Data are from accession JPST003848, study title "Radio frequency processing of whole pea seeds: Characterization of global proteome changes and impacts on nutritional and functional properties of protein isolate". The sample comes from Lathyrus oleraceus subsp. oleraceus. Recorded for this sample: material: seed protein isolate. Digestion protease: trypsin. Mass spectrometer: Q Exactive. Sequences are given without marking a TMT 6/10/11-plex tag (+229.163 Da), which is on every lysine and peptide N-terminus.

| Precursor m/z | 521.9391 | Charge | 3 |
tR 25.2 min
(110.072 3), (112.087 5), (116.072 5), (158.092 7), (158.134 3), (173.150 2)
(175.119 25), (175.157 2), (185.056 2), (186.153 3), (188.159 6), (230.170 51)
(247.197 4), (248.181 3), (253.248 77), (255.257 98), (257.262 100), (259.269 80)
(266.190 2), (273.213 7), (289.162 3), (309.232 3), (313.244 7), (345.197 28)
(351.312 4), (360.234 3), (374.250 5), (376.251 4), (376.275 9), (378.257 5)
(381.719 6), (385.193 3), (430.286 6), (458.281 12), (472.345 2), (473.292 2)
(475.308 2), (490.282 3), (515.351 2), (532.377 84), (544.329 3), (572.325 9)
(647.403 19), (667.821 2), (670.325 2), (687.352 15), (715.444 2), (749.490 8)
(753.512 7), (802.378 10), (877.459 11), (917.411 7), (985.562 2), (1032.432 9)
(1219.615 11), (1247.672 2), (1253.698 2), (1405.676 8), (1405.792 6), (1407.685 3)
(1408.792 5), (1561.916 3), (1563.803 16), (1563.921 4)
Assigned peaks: R-NH3 immonium = 112.087, y1-NH3+ = 158.092, y1+ = 175.119, cleaved tag = 230.170, b1+ = 345.197, y4++ = 381.719, a2+ = 430.286, b2+ = 458.281, y2-NH3+ = 515.351, y2+ = 532.377, a3+ = 544.329, b3+ = 572.325, y3+ = 647.403, b4-NH3+ = 670.325, b4+ = 687.352, b5+ = 802.378, y5+ = 877.459, b6+ = 917.411, b7+ = 1032.432, y8+ = 1219.615, p+ = 1563.803
Putative peptide: DLNDDDDKR (confidence 0.99)
Modifications: only the fixed ones
Elemental formula: C58[13C]8H108N16[15N]2O25
Theoretical neutral mass: 1562.7942 Da
Precursor mass error: +0.8 ppm
Matched intensity: 40%
Bonds covered: 8 of 8
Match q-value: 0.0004
From protein: Low-temperature-induced 65 kDa protein (KIW84_012911, A0A9D5BIT4)
Location: 936-944
Species: Pisum sativum
Precursor neutral mass: 1562.795 Da
Order not shown by the fragments: none